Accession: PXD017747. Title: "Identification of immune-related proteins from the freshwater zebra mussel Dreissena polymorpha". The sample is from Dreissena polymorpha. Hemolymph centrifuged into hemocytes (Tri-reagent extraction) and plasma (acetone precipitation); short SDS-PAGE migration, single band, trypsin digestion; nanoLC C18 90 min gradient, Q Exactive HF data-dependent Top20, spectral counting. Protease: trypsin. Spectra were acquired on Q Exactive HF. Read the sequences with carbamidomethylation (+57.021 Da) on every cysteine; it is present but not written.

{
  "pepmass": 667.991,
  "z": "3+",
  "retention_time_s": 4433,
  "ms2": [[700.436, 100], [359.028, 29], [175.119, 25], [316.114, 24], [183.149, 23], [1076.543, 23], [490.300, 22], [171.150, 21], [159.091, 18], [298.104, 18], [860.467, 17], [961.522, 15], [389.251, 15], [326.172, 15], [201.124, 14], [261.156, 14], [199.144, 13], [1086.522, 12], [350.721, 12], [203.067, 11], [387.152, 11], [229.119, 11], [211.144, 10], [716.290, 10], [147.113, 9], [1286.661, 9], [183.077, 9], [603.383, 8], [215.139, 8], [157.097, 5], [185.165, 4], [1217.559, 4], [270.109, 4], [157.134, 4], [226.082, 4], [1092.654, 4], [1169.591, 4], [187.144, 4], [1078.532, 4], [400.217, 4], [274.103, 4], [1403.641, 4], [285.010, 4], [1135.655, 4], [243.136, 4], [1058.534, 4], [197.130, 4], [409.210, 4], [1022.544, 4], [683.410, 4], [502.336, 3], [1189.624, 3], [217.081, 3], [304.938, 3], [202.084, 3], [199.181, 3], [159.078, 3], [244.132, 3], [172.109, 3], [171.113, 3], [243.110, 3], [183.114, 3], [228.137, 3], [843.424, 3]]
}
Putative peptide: [+42.0106]-ASDAQNSPIDTCPITLTR 0.99
Modified residues: acetylation on the N-terminus | Formula: C82H136N24O32S | Theoretical neutral mass: 2000.9473 Da | Matched intensity: 66% | Precursor neutral mass: 2000.951 Da | Stretches of unproven order: A1-D3, Q5-S7, L16-T17
Fragment matches: 175.119 -> y1, 183.077 -> b2-H2O, 183.149 -> int(PI-CO), 187.144 -> int(IT-CO), 197.130 -> int(IT-H2O), 201.124 -> int(ID-CO), 202.084 -> int(NS), 203.067 -> int(SD), 211.144 -> int(PI), 215.139 -> int(IT), 217.081 -> int(DT), 229.119 -> int(ID), 243.110 -> int(QN), 274.103 -> int(SDA), 298.104 -> b3-H2O, 316.114 -> b3, 326.172 -> int(PID), 350.721 -> y6++, 387.152 -> b4, 389.251 -> y3, 490.300 -> y4, 603.383 -> y5, 683.410 -> y6-NH3, 700.436 -> y6, 716.290 -> b7, 860.467 -> y7, 961.522 -> y8, 1058.534 -> y9-H2O, 1076.543 -> y9, 1189.624 -> y10